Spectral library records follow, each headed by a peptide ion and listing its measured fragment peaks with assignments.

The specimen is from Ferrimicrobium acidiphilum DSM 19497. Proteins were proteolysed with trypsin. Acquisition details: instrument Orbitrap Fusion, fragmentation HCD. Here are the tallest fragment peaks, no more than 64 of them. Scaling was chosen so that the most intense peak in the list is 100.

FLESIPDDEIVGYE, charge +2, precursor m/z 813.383
136.076 98 immonium Y
148.060 47 y1
155.216 11
173.382 16
173.400 76
191.280 10
193.097 44 internal GY-CO
221.092 37 internal GY
233.165 30 a2
261.161 24 b2
276.134 34
311.124 58 y2
312.158 18
328.116 17 internal PDD
330.182 17
368.147 23 y3
390.203 21 b3
425.245 13
429.225 14
443.268 15
457.158 42 internal PDDE
459.225 46 b4-H2O
467.214 24 y4
477.240 21 b4
533.066 13
542.247 14
544.315 21
562.327 20 a5
570.242 63 internal PDDEI
572.310 38 b5-H2O
576.212 12
590.315 13 b5
651.308 12
669.311 80 internal PDDEIV
717.319 14
726.338 37
842.427 20
863.068 15
889.394 16
890.397 22
899.433 16
929.493 16
955.505 26
956.522 22
976.943 18
993.479 14
1028.470 24 b9-H2O
1036.451 100 y9
1046.467 29 b9
1068.592 19
1141.562 18 b10-H2O
1159.565 15 b10
1297.647 20 b12-H2O
1528.999 17
1575.819 15
Probability: 99%

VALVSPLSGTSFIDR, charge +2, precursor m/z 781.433
131.065 3
144.958 2
147.112 4
153.886 3
159.424 3
163.654 2
165.879 2
171.112 9 b2
173.395 33
183.148 3
223.107 6
228.134 3
239.174 4
251.102 5
277.256 3
284.196 35 b3
353.218 8
355.269 7 a4
355.463 3
371.228 8 internal ALVS
383.264 7 b4
452.290 5 b5-H2O
470.296 5 b5
487.263 4
506.884 3
546.789 17 y10(2+)
590.304 13 y11(2+)
602.298 4
658.338 18
658.839 24
685.338 5
685.841 9
701.361 4
701.849 7
702.355 9
764.365 3
772.380 3
776.210 4
795.397 12 y7
798.433 6
882.433 17 y8
887.458 5
888.452 6
986.491 4
995.513 8 y9
996.499 4
1025.530 4
1042.571 12
1043.552 5
1047.032 7
1047.516 9
1092.567 100 y10
1105.529 7
1119.492 7
1162.577 5 y11-NH3
1179.599 96 y11
1278.670 24 y12
1301.662 4
1315.661 4
1370.662 4
1391.747 4 y13
Probability: 99%

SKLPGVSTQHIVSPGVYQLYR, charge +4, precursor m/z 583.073
173.382 6
173.400 17
175.119 12 y1
181.097 8
216.134 16 b2
227.176 6
254.149 5 internal PGV
281.162 7
292.129 16 internal YQ
311.208 14 b3-H2O
326.244 7
329.218 22 b3
338.182 24 y2
363.684 5
371.698 23 y5(2+)
451.266 74 y3
498.269 12 y8(2+)
505.783 6
534.293 6
560.825 6
561.323 9
562.298 20 y4-NH3
574.826 8 b11(2+)
575.317 7
579.325 87 y4
580.811 5
624.359 16 b12(2+)
624.860 17 b12(2+)+i
625.372 6
644.855 5
658.872 16 b13-H2O(2+)
667.875 28 b13(2+)
668.020 8
707.351 10
725.361 22 y5-NH3
730.911 5
731.423 5
736.402 7 b15-NH3(2+)
742.389 100 y5
744.912 99 b15(2+)
780.448 22
785.439 7 b16-H2O(2+)
785.938 8 b16-NH3(2+)
794.447 77 b16(2+)
820.439 9
821.430 6
838.443 6
839.450 8
876.478 10
898.485 11
919.501 13
937.510 5
938.513 9
940.525 6
989.526 5
1006.527 13
1007.543 7
1082.574 5
1148.647 6 b11
1160.608 19
1231.694 5
1247.709 9 b12
1248.729 7
1259.672 15
Probability: 99%

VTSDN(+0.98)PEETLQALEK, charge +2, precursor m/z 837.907
147.112 7 y1
173.128 21 a2
173.381 8
173.399 56
183.112 10 b2-H2O
201.124 20 b2
258.144 6 y2-H2O
270.145 9 b3-H2O
276.156 8 y2
318.092 10 internal SDN(+0.98)
356.143 6
356.877 5
389.241 9 y3
419.142 15 internal TSDN(+0.98)
460.280 12 y4
518.210 17 b5
579.308 35 y10(2+)
588.338 13 y5
666.429 7
701.422 10 y6
714.414 7
802.475 23 y7
931.515 21 y8
1060.543 16 y9
1157.611 100 y10
1272.628 21 y11
1387.654 15 y12
1474.696 34 y13
Probability: 99%

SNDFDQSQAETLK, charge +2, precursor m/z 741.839
129.252 11
145.181 11
147.500 12
173.388 52
173.406 27
202.083 25 b2
263.142 14
270.452 14
283.170 17
317.109 46 b3
326.477 15
359.024 14
361.246 21 y3
449.175 14
561.326 15 y5
633.802 22
776.417 61 y7
887.456 24 y8-NH3
904.469 24 y8
1019.504 100 y9
1166.561 27 y10
1281.591 40 y11
1388.887 13
Probability: 99%

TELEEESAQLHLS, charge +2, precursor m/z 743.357
140.071 4
168.065 3
173.392 4
185.092 5
203.103 43 a2
213.087 3 b2-H2O
215.139 12 internal EL-CO
231.098 100 b2
241.083 4 internal EE-H2O
243.134 23 internal EL
251.151 11 internal LH
259.093 7 internal EE
326.172 5 b3-H2O
342.130 4
344.182 25 b3
354.166 3 internal ELE-H2O
356.194 29 y3
360.141 4
364.235 4 internal LHL
372.177 11 internal ELE
379.210 3 internal QLH
388.137 3 internal EEE
445.231 4 a4
455.215 5 b4-H2O
469.279 15 y4
473.226 13 b4
501.222 4 internal ELEE
509.285 3
519.253 3
537.280 7
563.332 4
579.327 4 y5-H2O
580.312 4 y5-NH3
584.258 5 b5-H2O
597.338 13 y5
602.269 5 b5
628.313 4 y11(2+)
650.364 10 y6-H2O
666.323 6
668.375 16 y6
755.408 39 y7
767.372 3
779.407 9
787.350 5
795.366 11
866.439 7 y8-H2O
884.449 39 y8
890.437 3
900.433 3
906.397 3
908.449 14
924.408 10
995.482 14 y9-H2O
1009.496 4
1013.492 64 y9
1019.476 3
1037.493 23
1106.511 4
1124.524 14 y10-H2O
1142.535 56 y10
1150.574 9
1237.605 3 y11-H2O
1238.599 3 y11-NH3
1255.618 46 y11
Probability: 99%